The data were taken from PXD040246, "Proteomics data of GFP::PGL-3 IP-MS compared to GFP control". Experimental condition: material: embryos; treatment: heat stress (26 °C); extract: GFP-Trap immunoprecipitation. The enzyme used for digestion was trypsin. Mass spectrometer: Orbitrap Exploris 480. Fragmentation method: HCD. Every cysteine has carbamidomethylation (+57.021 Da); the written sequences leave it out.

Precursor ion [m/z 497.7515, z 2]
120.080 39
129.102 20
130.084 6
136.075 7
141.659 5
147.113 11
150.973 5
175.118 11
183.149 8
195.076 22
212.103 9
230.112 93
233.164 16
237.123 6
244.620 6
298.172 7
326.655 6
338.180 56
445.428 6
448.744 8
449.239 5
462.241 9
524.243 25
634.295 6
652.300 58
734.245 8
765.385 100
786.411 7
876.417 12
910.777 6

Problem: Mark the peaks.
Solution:
y1 +R	175.12
y2 +Y	338.18
y4 +AD	524.24
y5 +Q	652.30
y5++	326.66
y6 +I	765.39
b2 +TQ	230.11
y5-H2O	634.30
y7-NH3	876.42
b2-H2O	212.10
imm. Y	136.08

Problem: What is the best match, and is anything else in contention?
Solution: TQIQADYR (0.99)